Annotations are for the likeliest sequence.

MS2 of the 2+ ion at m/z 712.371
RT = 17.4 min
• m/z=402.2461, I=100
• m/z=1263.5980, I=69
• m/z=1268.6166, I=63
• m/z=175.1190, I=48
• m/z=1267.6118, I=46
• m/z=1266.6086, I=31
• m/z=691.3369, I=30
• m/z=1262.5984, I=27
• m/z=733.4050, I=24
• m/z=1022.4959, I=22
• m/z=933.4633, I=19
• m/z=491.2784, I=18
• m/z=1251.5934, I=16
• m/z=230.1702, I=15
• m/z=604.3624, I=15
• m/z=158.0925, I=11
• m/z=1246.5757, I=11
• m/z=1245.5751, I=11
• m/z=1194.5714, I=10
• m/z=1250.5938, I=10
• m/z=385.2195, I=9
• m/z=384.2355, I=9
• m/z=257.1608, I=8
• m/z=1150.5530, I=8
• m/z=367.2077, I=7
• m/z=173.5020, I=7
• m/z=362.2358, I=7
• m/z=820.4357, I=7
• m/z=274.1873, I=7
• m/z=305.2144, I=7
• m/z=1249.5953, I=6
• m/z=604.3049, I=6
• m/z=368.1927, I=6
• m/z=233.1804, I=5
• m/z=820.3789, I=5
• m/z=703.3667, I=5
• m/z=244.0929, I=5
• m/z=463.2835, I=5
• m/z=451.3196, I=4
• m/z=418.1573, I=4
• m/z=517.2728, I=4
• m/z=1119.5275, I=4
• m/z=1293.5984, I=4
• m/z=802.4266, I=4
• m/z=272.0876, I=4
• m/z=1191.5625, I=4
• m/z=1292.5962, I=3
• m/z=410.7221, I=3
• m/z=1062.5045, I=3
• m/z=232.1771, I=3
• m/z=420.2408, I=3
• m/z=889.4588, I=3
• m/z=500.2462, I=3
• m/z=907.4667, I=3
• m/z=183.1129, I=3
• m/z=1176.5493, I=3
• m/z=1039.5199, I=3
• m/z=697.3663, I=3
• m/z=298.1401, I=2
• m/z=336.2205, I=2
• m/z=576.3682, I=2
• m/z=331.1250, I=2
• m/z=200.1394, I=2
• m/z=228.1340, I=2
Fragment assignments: 175.1190 = y1 +R; 274.1873 = y2 +V; 402.2461 = y3 +Q; 517.2728 = y4 +D; 604.3049 = y5 +S; 691.3369 = y6 +S; 820.3789 = y7 +E; 933.4633 = y8 +L; 1062.5045 = y9 +E; 362.2358 = b1 +[TMTpro]-G; 491.2784 = b2 +E; 604.3624 = b3 +L; 733.4050 = b4 +E; 820.4357 = b5 +S; 907.4667 = b6 +S; 1022.4959 = b7 +D; 1150.5530 = b8 +Q; 158.0925 = y1-NH3; 257.1608 = y2-NH3; 384.2355 = y3-H2O; 385.2195 = y3-NH3; 500.2462 = y4-NH3; 802.4266 = b5-H2O; 889.4588 = b6-H2O; 463.2835 = a2; 576.3682 = a3; 703.3667 = p-H2O 2+; 200.1394 = int QV-CO; 228.1340 = int QV; 244.0929 = int DQ; 331.1250 = int SDQ; 418.1573 = int SSDQ; 305.2144 = whole tag
ID: [TMTpro]-GELESSDQVR 99%
Molecular formula: C52[13C]7H99N15[15N]2O23; Matched intensity: 51%; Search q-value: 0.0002; Protein match: Ribosome-binding protein 1 (Rrbp1, F1M853); Species: Rattus norvegicus; Precursor neutral mass: 1422.727 Da

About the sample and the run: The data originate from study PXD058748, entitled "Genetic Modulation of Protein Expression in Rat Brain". Organism(s): Rattus norvegicus. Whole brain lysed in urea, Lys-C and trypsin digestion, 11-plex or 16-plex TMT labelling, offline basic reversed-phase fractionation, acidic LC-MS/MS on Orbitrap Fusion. Recorded for this sample: material: whole brain. The proteins were cleaved with trypsin. Instrument: Orbitrap Fusion (fragmentation by HCD).